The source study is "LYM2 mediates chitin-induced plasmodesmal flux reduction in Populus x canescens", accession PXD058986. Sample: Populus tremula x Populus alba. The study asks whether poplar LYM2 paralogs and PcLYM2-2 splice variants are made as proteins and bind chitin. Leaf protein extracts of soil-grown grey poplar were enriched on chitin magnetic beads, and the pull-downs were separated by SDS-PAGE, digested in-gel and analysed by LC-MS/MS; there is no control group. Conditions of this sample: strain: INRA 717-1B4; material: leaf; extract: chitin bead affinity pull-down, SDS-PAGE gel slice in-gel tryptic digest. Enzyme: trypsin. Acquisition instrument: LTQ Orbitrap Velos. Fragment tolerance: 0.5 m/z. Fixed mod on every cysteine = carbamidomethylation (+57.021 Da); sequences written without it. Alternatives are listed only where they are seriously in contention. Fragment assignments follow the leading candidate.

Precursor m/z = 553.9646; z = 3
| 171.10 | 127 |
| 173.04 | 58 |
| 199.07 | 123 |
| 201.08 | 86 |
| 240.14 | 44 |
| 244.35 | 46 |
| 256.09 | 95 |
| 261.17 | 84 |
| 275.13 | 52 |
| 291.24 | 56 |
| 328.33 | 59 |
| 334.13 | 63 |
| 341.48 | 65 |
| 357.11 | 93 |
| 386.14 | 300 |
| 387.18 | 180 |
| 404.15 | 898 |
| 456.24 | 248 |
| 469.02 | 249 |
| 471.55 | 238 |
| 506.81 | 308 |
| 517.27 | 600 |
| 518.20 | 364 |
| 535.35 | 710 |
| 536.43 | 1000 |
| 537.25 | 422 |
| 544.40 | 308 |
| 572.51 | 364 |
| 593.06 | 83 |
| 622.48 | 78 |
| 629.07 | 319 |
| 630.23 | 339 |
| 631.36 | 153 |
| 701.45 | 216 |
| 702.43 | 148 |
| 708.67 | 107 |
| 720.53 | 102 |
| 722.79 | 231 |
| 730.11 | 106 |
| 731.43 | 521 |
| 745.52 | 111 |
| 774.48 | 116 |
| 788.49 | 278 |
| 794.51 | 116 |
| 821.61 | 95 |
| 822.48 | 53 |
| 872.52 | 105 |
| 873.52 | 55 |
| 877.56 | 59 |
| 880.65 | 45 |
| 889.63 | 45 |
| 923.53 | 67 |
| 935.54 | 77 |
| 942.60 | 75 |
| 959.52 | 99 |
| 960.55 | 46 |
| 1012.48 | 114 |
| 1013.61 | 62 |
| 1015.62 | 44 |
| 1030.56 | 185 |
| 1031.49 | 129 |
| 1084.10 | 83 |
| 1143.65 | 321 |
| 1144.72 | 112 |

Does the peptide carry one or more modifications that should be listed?
No reportable modification.

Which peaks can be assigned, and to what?
171.10: a2
199.07: b2
275.13: y2
328.33: b3
386.14: b8++ or y3-H2O
404.15: y3
456.24: b5
506.81: b11-H2O++
517.27: y4
544.40: y10-H2O++
572.51: b12++
629.07: b13++
630.23: y5
631.36: y5 isotope
701.45: y6
731.43: y14++
788.49: y7
872.52: b9 or y8-NH3
889.63: y8
959.52: b10
960.55: b10 isotope
1012.48: b11-H2O
1013.61: b11-H2O isotope
1030.56: b11
1031.49: b11 isotope
1143.65: b12
1144.72: b12 isotope

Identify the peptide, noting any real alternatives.
VVEGAVSETSALLEQK
Confidence: very high, 99%
Other contenders: -

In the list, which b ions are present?
b2, b3, b5, b10, b11, b12 and b13.

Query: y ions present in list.
y2, y3, y4, y5, y6, y7, y8 and y14.

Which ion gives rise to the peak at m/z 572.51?
m/z 572.51 is assigned as b12++, that is, the first 12 residues (VVEGAVSETSAL), charge 2+.